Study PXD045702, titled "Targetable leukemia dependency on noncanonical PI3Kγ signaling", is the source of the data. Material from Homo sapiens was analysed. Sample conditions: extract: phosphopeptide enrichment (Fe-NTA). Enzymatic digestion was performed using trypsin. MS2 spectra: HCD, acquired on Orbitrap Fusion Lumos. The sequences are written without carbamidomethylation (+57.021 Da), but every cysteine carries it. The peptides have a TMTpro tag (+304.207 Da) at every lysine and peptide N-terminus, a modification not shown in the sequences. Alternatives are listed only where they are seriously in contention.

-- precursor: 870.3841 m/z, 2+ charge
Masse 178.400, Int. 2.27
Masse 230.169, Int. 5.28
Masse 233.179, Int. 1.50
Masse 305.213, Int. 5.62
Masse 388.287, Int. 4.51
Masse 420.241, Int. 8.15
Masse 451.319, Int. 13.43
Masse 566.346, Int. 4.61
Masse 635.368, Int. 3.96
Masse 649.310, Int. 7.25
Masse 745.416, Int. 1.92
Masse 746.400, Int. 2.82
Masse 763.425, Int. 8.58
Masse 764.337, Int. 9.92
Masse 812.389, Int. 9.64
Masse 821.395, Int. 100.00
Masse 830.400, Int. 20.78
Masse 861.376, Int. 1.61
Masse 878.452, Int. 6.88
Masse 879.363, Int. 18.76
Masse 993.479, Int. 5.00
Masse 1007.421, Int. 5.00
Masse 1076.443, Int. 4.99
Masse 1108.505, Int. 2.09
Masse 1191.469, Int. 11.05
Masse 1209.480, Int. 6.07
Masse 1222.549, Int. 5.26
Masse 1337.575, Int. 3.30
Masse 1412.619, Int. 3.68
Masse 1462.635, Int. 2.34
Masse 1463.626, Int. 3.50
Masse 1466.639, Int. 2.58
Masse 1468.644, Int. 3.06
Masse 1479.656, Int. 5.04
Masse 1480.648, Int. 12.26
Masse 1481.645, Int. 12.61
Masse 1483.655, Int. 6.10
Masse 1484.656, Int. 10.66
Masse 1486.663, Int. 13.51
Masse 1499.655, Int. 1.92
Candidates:
- DNDDDQS(ph)DK: 99%
Modified residues: phosphorylation on S7
Molecular formula: C54[13C]14H109N14[15N]4O32P
Calculated monoisotopic mass: 1738.7544 Da
Explained intensity: 62%
Protein: Centrosomal protein of 170 kDa (CEP170, Q5SW79)
Residues: 491-499
Species: Homo sapiens
Order not shown by the fragments: N2-D3
What each peak is: 305.213 -> tag ion, 420.241 -> b1, 451.319 -> y1, 566.346 -> y2, 635.368 -> y3-H3PO4, 649.310 -> b3, 763.425 -> y4-H3PO4, 764.337 -> b4, 821.395 -> parent-H3PO4++, 861.376 -> parent-H2O++, 878.452 -> y5-H3PO4, 879.363 -> b5, 993.479 -> y6-H3PO4, 1007.421 -> b6, 1076.443 -> b7-H3PO4, 1108.505 -> y7-H3PO4, 1191.469 -> b8-H3PO4, 1222.549 -> y8-H3PO4